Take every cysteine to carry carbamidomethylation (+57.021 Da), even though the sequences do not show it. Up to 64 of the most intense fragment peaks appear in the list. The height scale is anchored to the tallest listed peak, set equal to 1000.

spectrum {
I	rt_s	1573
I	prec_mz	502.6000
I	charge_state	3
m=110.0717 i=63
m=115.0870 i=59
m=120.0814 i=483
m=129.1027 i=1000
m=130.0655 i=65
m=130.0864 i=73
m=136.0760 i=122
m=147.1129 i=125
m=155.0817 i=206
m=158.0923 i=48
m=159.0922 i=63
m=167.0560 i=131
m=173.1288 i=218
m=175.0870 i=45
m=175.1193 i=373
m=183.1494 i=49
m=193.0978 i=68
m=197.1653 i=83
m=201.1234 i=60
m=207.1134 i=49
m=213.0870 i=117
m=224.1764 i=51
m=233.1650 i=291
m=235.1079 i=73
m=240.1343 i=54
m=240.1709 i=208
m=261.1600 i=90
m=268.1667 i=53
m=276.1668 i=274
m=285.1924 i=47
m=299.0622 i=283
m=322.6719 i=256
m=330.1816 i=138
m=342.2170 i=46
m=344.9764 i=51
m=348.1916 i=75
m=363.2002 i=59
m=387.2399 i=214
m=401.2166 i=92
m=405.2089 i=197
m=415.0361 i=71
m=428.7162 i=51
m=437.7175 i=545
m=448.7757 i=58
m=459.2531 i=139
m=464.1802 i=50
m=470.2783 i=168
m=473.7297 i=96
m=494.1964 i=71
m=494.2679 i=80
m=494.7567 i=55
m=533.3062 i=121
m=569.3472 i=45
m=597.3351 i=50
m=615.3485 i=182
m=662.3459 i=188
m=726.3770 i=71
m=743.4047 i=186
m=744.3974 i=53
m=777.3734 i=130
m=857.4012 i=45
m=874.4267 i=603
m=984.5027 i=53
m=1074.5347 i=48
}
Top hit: [Carbamyl]-KIFSIPDEKETR (confidence 0.90)
Modified residues: carbamylation on the N-terminus
Molecular formula: C66H108N18O22
Monoisotopic mass: 1504.7886 Da
Precursor mass error: -6.9 ppm
Explained intensity: 52%
Backbone bonds with an ion: 9 of 11
Measured neutral mass: 1504.778 Da
Order not shown by the fragments: K1-I2, S4-I5
Fragment annotation: 120.0814: imm(F) | 158.0923: y1-NH3 | 173.1288: SI-CO internal | 175.1193: y1 | 201.1234: SI internal | 207.1134: FS-CO internal | 213.0870: PD internal | 233.1650: IF-CO internal | 235.1079: FS internal | 261.1600: IF internal | 268.1667: b2-NH3 | 276.1668: y2 | 285.1924: b2 | 322.6719: y5-H2O²⁺ | 330.1816: IFS-H2O internal | 348.1916: IFS internal | 405.2089: y3 | 428.7162: y7-H2O²⁺ | 437.7175: y7²⁺ | 533.3062: y4 | 615.3485: b5-NH3 | 662.3459: y5 | 777.3734: y6 | 857.4012: y7-NH3 | 874.4267: y7 | 1074.5347: y9

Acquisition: The analysed material came from Homo sapiens. Conditions of this sample: material: lung tissue; clinical group: lung squamous cell carcinoma tumor; method: label-free LC-MS/MS, Q Exactive, basic reversed-phase fractionation; fraction: bRPLC fraction 02. Proteins were digested with trypsin. Peptides were fragmented with HCD.